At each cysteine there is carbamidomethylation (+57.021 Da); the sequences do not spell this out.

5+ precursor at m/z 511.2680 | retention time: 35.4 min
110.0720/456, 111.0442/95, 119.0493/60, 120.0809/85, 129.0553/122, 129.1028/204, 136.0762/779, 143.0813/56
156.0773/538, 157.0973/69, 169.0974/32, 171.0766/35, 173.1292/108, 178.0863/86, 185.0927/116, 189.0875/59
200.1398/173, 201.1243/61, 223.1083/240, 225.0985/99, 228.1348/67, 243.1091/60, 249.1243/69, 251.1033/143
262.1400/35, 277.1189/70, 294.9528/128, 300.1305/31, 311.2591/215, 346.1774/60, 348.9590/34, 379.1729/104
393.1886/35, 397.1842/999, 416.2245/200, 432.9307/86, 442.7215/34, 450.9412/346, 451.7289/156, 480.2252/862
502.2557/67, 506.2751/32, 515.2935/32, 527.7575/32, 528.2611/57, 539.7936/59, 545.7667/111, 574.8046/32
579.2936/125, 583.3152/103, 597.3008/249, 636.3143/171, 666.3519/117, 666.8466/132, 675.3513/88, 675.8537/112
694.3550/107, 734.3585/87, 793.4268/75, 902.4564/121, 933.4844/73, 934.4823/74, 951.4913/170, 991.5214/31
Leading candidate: YSLKVHVNHSPSISTPAHSIPGSH
Estimated probability: 99%
Molecular formula: C113H174N34O34
Mass error: +4.1 ppm
Intensity explained: 61%
Cleavages seen: 13 of 23
From protein: Calcium-activated chloride channel regulator 2 (CLCA2, Q9UQC9)
Protein's organism: Homo sapiens
Neutral mass: 2551.304 Da
Residues whose order the peaks leave open: Y1-S2, L3-H9, P11-S12, P16-A17, S19-I20
Labelled peaks: y1 (156.0773), y2 (243.1091), y3 (300.1305), y4 (397.1842), y6 (597.3008), y7 (734.3585), y9 (902.4564), y9^2+ (451.7289), y10^2+ (502.2557), y11^2+ (545.7667), y14^2+ (694.3550), b2 (251.1033), b9^2+ (539.7936), b10^2+ (583.3152), b12^2+ (675.3513), y2-18 (225.0985), y4-18 (379.1729), y6-18 (579.2936), y9-18^2+ (442.7215), b3-18 (346.1774), b10-17^2+ (574.8046), b12-18^2+ (666.3519), b12-17^2+ (666.8466), a2 (223.1083), internal SP-28 (157.0973), internal PA (169.0974), internal ST-18 (171.0766), internal SL-28 (173.1292), internal SP (185.0927), internal ST (189.0875), internal SL (201.1243), internal PAHS (393.1886), internal PAHSI (506.2751), imm H (110.0720), imm Y (136.0762), b12^2+ 13C (675.8537)

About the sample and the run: The sample is from Homo sapiens. Fragmentation | HCD.